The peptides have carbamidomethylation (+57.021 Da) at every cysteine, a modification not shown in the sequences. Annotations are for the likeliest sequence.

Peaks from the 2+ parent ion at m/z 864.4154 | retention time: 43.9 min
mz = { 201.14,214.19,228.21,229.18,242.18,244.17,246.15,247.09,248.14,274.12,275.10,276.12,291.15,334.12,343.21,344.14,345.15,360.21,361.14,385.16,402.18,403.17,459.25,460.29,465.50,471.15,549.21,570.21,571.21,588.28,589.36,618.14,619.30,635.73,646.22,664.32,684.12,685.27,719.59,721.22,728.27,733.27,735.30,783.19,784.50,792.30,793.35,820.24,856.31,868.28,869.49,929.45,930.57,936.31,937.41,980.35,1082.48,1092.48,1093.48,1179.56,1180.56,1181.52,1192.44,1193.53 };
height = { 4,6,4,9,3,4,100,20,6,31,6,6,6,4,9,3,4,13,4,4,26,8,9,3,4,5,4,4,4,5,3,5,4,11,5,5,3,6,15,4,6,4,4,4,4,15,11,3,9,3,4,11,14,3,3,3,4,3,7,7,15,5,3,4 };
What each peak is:
| m/z | ion |
|---|---|
| 360.21 | y3 +NVK |
| 459.25 | y4 +V |
| 588.28 | y5 +E |
| 735.30 | y6 +F |
| 792.30 | y7 +G |
| 929.45 | y8 +H |
| 1092.48 | y9 +Y |
| 1179.56 | y10 +S |
| 784.50 | y13++ +IQF |
| 274.12 | b2 +CI |
| 402.18 | b3 +Q |
| 549.21 | b4 +F |
| 936.31 | b7 +SYH |
| 635.73 | b10++ +GFE |
| 228.21 | y2-H2O |
| 229.18 | y2-NH3 |
| 343.21 | y3-NH3 |
| 570.21 | y5-H2O |
| 385.16 | b3-NH3 |
| 246.15 | y2 or a2 |
| 856.31 | precursor-NH3++ |
| 361.14 | y3 isotope |
| 403.17 | b3 isotope |
| 460.29 | y4 isotope |
Ranked matches:
- CIQFSYHGFEVNVK, firm
Modified residues: only the fixed ones
Mass error: +1.5 ppm
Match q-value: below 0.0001
Taxon: Bacillus subtilis
Order taken from the database: N12-K14

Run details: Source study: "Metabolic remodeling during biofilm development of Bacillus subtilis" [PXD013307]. Sample origin: Bacillus subtilis subsp. subtilis NCIB 3610 = ATCC 6051 = DSM 10. Recorded for this sample: strain: NCIB 3610; material: pellicle biofilm cells; time: 28 h. The proteins underwent trypsin digestion. The fragments were produced by HCD. Expect fragment mass errors of up to 0.5 m/z.